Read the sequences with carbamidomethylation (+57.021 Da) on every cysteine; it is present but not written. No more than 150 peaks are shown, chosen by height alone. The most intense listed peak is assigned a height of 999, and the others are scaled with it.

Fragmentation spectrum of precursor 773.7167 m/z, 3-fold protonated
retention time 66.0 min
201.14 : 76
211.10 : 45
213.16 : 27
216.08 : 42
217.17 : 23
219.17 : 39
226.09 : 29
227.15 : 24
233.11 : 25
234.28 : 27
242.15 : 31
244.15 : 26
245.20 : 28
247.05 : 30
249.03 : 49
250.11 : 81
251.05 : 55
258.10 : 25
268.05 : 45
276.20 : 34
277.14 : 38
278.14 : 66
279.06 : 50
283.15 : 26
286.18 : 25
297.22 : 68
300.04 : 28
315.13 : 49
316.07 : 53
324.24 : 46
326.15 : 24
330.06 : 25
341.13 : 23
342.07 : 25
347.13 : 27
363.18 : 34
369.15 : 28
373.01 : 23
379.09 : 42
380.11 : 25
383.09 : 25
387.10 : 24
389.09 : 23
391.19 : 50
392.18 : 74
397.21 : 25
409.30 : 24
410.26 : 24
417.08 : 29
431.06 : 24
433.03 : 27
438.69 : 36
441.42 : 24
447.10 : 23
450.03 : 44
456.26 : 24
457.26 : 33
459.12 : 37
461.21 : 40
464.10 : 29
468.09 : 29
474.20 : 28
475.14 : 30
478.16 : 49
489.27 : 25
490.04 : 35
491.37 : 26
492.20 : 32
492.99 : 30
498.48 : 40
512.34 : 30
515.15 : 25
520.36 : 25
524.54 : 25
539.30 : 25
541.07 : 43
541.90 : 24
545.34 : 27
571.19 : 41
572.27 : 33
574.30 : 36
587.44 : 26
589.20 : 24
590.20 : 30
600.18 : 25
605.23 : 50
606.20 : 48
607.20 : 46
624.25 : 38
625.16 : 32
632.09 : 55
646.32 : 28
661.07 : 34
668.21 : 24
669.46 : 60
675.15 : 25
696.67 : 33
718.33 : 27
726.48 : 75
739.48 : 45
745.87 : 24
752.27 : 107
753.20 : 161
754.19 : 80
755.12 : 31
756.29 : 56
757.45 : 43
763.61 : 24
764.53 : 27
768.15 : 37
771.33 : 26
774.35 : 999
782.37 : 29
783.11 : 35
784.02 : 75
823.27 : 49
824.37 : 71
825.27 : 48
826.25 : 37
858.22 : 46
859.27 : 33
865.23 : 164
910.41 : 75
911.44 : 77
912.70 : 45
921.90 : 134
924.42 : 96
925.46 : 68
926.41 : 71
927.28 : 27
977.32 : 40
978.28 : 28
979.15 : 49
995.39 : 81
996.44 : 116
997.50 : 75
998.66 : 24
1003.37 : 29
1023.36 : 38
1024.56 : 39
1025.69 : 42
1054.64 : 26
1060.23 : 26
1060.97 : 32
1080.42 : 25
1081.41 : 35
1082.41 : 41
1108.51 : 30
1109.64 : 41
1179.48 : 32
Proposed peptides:
#1 VTNYIYDLASALHSFYNAEK (0.99)
PTMs: none
Elemental formula: C107H155N25O33
Precursor mass error: +2.7 ppm
Matched intensity: 13%
Bond coverage: 14 of 19
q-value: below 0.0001
Protein: Arginine--tRNA ligase (argS, P46906)
Residues: 498-517
Observed mass: 2318.128 Da
Residues the ladder does not order: V1-T2, Y6-L8, A9-S10, E19-K20
Interpreted peaks: b2 = 201.14, y2 = 276.20, b3 = 315.13, y3 = 347.13, y4 = 461.21, b4 = 478.16, y10^2+ = 590.20, y5 = 624.25, y12^2+ = 669.46, y6 = 771.33, y7 = 858.22, y15^2+ = 865.23, y16^2+ = 921.90, y8 = 995.39, y18^2+ = 1060.23, y9 = 1108.51, y10 = 1179.48

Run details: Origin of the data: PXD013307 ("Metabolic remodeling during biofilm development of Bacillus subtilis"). Taxon: Bacillus subtilis subsp. subtilis NCIB 3610 = ATCC 6051 = DSM 10. Proteins were proteolysed with trypsin. MS/MS fragmentation: HCD. Fragment tolerance: 0.5 m/z.